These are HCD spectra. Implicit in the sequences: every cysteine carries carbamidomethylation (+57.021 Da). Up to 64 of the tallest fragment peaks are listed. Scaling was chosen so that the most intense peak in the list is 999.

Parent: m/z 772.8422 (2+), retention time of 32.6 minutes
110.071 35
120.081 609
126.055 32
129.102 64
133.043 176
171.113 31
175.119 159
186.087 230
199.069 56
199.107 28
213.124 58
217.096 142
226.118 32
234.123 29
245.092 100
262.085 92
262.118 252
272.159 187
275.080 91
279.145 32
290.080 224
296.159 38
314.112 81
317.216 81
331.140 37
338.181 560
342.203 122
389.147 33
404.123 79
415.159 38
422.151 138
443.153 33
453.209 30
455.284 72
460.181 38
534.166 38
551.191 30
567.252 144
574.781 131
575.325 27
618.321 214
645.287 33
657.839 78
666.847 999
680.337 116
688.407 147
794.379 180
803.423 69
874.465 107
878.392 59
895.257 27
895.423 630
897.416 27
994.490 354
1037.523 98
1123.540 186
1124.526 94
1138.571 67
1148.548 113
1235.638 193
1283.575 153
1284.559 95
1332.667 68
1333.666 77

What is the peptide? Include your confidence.
1) FNCEVTNLNDYR (99%)

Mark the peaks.
895.423 y7
120.081 Imm-F
338.181 y2
994.490 y8
262.118 b2
290.080 int(CE)
1123.540 y9
794.379 y6
133.043 Imm-C(cam)
175.119 y1
1283.575 y10
567.252 y4
422.151 b3
680.337 y5
245.092 b2-NH3
262.085 int(CE-CO)
275.080 int(NC)
404.123 int(NCE)
878.392 y7-NH3
534.166 b4-NH3
389.147 int(CEV)
453.209 y3
551.191 b4
234.123 a2

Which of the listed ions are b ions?
b2, b3 and b4.

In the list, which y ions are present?
y1, y2, y3, y4, y5, y6, y7, y8, y9 and y10.

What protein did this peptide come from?
Acidic leucine-rich nuclear phosphoprotein 32 family member A (ANP32A, P39687), residues 121 to 132; the same sequence is also encoded elsewhere (other genes: 1).

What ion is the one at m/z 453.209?
The annotation at m/z 453.209 is y3, which stands for the last 3 residues (DYR), charge 1+.